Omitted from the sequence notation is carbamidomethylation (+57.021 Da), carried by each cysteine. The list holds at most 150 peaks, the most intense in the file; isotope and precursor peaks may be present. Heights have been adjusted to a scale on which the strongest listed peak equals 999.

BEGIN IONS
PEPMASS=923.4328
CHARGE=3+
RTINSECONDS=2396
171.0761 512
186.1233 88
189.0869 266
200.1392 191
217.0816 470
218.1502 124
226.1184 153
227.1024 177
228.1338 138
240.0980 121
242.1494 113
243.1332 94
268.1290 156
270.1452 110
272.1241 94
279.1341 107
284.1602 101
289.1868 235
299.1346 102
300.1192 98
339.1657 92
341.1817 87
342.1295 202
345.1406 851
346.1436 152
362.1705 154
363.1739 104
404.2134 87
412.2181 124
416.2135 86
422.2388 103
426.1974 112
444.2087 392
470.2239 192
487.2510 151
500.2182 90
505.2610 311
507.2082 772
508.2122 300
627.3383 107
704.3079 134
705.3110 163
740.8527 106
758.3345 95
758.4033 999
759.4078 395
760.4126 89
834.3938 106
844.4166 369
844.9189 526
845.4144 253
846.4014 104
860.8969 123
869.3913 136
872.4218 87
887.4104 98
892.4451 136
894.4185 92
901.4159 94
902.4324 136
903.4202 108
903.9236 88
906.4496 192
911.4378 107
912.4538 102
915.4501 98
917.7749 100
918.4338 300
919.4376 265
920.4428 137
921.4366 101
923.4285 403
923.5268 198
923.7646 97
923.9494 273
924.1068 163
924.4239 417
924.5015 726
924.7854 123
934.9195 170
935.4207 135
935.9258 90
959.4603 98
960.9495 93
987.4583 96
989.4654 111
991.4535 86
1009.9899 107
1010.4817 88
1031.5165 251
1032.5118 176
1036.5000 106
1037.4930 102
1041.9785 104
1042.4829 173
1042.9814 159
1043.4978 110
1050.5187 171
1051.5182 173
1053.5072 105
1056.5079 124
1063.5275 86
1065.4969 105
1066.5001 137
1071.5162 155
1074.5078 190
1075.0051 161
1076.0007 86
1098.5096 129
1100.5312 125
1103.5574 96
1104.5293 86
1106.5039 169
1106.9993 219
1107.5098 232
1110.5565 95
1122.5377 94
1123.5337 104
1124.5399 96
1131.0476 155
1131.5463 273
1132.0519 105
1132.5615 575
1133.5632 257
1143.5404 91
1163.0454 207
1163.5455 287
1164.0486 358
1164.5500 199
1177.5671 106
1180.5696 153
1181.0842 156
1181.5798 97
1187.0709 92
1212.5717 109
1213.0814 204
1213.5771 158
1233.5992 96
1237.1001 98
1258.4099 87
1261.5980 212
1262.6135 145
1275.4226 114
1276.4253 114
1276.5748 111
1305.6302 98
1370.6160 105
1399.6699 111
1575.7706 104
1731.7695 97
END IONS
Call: SEQVLETLHDAM[+15.9949]HETLCPGVTDAAK
Posterior probability: 98%
Competing matches: -
Monoisotopic mass: 2767.2793 Da | Precursor error: -1.0 ppm | Share of listed intensity explained: 47% | From protein: Collagen alpha-3(VI) chain (COL6A3, P12111) | Location: 1809-1833 | Species: Homo sapiens | Neutral mass: 2767.277 Da | Termini: one end was not made by the enzyme | Order not fixed by the main ion series: D10-M12, P18-V20, A24-K25
Explained peaks: 758.40 y8 | 345.14 b3 | 1132.56 y11 | 217.08 b2 | 923.43 prec+++ | 759.41 y8 13C | 444.21 b4 | 1164.05 y21++ 13C2 | 505.26 y5 | 918.43 y9 | 1163.55 y21++ 13C | 1131.55 y21-CH4SO++ 13C | 189.09 a2 | 919.44 y9 13C | 1133.56 y11 13C | 1031.52 y10 | 289.19 y3 | 1107.51 y20++ 13C2 | 1107.00 y20++ 13C | 1261.60 y12 | 1163.05 y21++ | 1213.08 y22++ 13C | 1164.55 y21++ 13C3 | 470.22 int(PGVTD) | 200.14 y2-H2O | 1074.51 y20-CH4SO++ | 1032.51 y10 13C | 1042.48 y19++ 13C | 934.92 y17++ | 1106.50 y20++ | 924.11 prec+++ 13C2 | 1075.01 y20-CH4SO++ 13C | 1042.98 y19++ 13C2 | 1213.58 y22++ 13C2 | 1131.05 y21-CH4SO++ | 346.14 b3 13C | 487.25 y5-H2O | 920.44 y9 13C2 | 869.39 b15++ | 935.42 y17++ 13C | 218.15 y2 | 426.20 b4-H2O | 1212.57 y22++ | 1370.62 b12 | 1132.05 y21-CH4SO++ 13C2 | 1041.98 y19++ | 959.46 y18-CH4SO++ | 1731.77 y16 | 923.76 prec+++ 13C | 901.42 y9-NH3 | 894.42 y24+++ | 935.93 y17++ 13C2 | 760.41 y8 13C2 | 404.21 y4 | 991.45 y18++ | 416.21 a4

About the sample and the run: The sample comes from Homo sapiens. Peptides were generated by digestion with trypsin. Instrument: Orbitrap Fusion Lumos (fragmentation by HCD).